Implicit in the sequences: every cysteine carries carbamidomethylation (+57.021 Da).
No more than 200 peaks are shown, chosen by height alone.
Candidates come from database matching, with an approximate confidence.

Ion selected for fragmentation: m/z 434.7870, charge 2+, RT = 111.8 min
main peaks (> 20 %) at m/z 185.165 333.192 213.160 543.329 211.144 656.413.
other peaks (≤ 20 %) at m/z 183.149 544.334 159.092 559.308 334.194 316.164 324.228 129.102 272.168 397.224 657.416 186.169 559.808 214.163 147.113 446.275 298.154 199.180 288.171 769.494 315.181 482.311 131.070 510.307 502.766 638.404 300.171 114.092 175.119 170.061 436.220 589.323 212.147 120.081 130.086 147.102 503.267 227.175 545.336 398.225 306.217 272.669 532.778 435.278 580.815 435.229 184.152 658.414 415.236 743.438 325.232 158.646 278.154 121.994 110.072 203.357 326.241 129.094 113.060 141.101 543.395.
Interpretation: VLLPIWK
Conf.: 99%
Modified residues: none
Chemical formula: C45H73N9O8
Calculated mass: 867.5582 Da
Error: +1.4 ppm
Intensity explained: 83%
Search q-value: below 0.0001
Protein: Uncharacterized protein (CHLRE_11g475150v5, A8JFQ9)
Protein's organism: Chlamydomonas reinhardtii
Observed mass: 867.559 Da
Residues whose order the peaks leave open: none
Ions assigned: {"129.102": "y1-H2O", "130.086": "y1-NH3", "147.113": "y1", "159.092": "imm. W", "183.149": "internal-LP-CO", "184.152": "internal-LP-CO iso1", "185.165": "a2", "186.169": "a2 iso1", "199.180": "internal-LL-CO", "211.144": "internal-LP", "212.147": "internal-LP iso1", "213.160": "b2", "214.163": "b2 iso1", "227.175": "internal-LL", "272.168": "y4++", "272.669": "y4++ iso1", "300.171": "internal-IW", "315.181": "y2-H2O", "316.164": "y2-NH3", "324.228": "internal-LLP", "325.232": "internal-LLP iso1", "326.241": "b3", "333.192": "y2", "334.194": "y2 iso1", "397.224": "internal-PIW", "398.225": "internal-PIW iso1", "446.275": "y3", "510.307": "internal-LPIW", "543.329": "y4", "544.334": "y4 iso1", "545.336": "y4 iso2", "656.413": "y5", "657.416": "y5 iso1", "658.414": "y5 iso2", "769.494": "y6"}

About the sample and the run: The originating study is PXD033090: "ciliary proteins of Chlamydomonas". Organism of origin: Chlamydomonas reinhardtii. Sample details: strain: 21gr (CC-1690, mt+); genotype: wild type; material: cilia. Proteolysis: trypsin. Mass spectrometer: Q Exactive HF. Fragmentation method: HCD.